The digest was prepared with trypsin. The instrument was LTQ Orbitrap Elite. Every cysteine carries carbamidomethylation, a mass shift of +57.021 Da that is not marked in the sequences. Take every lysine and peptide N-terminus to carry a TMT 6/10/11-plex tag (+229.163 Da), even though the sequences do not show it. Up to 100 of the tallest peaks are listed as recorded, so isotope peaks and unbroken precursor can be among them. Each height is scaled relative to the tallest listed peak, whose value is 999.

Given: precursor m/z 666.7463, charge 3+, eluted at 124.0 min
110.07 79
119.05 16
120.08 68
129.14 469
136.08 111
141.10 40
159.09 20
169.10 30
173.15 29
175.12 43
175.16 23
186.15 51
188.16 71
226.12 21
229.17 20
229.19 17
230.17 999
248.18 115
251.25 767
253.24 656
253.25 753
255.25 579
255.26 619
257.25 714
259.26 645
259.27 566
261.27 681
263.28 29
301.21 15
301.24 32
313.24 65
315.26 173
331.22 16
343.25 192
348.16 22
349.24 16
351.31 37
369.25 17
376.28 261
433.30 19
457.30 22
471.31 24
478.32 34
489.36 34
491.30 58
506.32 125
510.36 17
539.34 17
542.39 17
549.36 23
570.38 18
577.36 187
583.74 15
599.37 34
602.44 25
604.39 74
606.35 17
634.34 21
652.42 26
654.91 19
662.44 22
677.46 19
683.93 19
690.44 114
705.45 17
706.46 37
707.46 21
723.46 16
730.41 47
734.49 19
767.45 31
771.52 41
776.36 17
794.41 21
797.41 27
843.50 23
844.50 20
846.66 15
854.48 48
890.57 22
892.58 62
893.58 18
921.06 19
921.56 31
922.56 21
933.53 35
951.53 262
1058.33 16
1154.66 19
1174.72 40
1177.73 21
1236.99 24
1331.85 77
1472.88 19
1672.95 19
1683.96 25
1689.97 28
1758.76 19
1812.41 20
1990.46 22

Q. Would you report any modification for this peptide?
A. No modifications to list.

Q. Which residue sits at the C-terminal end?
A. It is lysine (K).

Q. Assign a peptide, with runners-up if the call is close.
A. LYAIKPSYLDK, probability 99%

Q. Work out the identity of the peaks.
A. 376.28 (y(1) +K) | 491.30 (y(2) +D) | 604.39 (y(3) +L) | 767.45 (y(4) +Y) | 854.48 (y(5) +S) | 951.53 (y(6) +P) | 654.91 (y(7)^2 +K) | 343.25 (b(1) +L) | 506.32 (b(2) +Y) | 577.36 (b(3) +A) | 690.44 (b(4) +I) | 933.53 (y(6)-H2O) | 315.26 (a(1)) | 478.32 (a(2)) | 549.36 (a(3)) | 662.44 (a(4)) | 136.08 (imm. Y) | 230.17 (tag ion) | 129.14 (reporter)

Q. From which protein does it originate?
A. Uncharacterized protein (MGAL_10B042898, A0A8B6G341), residues 45 to 55.